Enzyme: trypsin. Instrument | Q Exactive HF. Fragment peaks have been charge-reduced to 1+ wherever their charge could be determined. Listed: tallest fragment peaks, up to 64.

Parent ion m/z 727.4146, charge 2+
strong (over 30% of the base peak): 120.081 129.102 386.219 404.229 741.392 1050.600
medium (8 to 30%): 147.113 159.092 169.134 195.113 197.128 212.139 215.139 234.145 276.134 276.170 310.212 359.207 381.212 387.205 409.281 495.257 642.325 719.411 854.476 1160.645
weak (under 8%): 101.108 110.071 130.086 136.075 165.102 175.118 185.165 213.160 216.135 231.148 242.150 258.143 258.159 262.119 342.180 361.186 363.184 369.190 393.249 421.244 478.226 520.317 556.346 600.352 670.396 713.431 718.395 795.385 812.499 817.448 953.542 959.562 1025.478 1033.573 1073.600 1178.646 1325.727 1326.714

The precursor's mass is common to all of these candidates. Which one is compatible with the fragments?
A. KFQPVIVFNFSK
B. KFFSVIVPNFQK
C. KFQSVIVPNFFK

The answer is A, KFQPVIVFNFSK. Count the b and y ions that match: 18 for A, 4 for B and 7 for C.

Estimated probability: 99%
Matched peaks: 101.108 (a1), 120.081 (immonium F), 129.102 (y1-18), 130.086 (y1-17), 147.113 (y1), 169.134 (PV-28 internal), 185.165 (VI-28 internal), 197.128 (PV internal), 213.160 (VI internal), 216.135 (y2-18), 234.145 (y2), 258.159 (b2-18), 262.119 (FN internal), 276.134 (FQ internal), 276.170 (b2), 310.212 (PVI internal), 361.186 (VFN internal), 381.212 (y3), 386.219 (b3-18), 387.205 (b3-17), 404.229 (b3), 409.281 (PVIV internal), 478.226 (y4-17), 495.257 (y4), 556.346 (PVIVF internal), 600.352 (b5), 642.325 (y5), 670.396 (PVIVFN internal), 713.431 (b6), 718.395 (precursor-18^2+), 741.392 (y6), 812.499 (b7), 854.476 (y7), 953.542 (y8), 959.562 (b8), 1033.573 (y9-17), 1050.600 (y9), 1073.600 (b9), 1160.645 (y10-18), 1178.646 (y10), 1325.727 (y11)